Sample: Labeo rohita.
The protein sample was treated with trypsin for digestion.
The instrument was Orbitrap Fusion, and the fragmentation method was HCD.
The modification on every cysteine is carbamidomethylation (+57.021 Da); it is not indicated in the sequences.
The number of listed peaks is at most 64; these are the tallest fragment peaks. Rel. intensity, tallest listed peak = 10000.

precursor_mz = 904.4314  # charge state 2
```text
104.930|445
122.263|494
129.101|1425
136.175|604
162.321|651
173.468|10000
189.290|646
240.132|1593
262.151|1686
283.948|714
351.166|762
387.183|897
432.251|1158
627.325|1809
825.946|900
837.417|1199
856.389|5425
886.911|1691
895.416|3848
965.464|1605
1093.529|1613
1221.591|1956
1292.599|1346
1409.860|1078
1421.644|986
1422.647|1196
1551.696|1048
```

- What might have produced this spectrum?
  EKEEAQQQYNQAVSR
How sure: almost certain, 99%

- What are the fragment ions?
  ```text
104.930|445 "none"
122.263|494 "none"
129.101|1425 "none"
136.175|604 "none"
162.321|651 "none"
173.468|10000 "none"
189.290|646 "none"
240.132|1593 "b2-H2O"
262.151|1686 "y2"
283.948|714 "none"
351.166|762 "none"
387.183|897 "b3"
432.251|1158 "y4"
627.325|1809 "none"
825.946|900 "none"
837.417|1199 "y7"
856.389|5425 "none"
886.911|1691 "none"
895.416|3848 "p-H2O++"
965.464|1605 "y8"
1093.529|1613 "y9"
1221.591|1956 "y10"
1292.599|1346 "y11"
1409.860|1078 "none"
1421.644|986 "y12"
1422.647|1196 "y12 13C"
1551.696|1048 "none"
```

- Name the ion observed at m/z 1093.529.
  That peak, m/z 1093.529, is y9: the last 9 residues (QQYNQAVSR), charge 1+.